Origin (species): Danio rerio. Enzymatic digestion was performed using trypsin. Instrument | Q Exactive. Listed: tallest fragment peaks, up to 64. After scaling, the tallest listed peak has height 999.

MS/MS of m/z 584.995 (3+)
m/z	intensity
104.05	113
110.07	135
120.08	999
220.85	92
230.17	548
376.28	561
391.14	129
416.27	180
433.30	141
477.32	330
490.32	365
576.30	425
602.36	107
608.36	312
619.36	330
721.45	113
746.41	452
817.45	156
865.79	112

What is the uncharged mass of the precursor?
First m/z − 1.00728, then × 3: 1751.963 Da.

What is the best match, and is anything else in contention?
(+229.16)-SVC(+57.02)LGAQSIMTK(+229.16)
Probability: 99%
Could also be: none close

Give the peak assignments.
104.05 is imm. M, 230.17 is cleaved tag, 376.28 is y1, 416.27 is b2, 477.32 is y2, 576.30 is b3, 608.36 is y3, 721.45 is y4, 746.41 is b5, 817.45 is b6

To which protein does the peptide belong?
Acat2 protein (acat2, Q7ZU18), residues 96 to 107.

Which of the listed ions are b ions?
b2, b3, b5 and b6.

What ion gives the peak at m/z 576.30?
m/z: 576.30 | Ion: b3 | Description: the first 3 residues (SVC), charge 1+

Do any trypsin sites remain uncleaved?
Count: 0.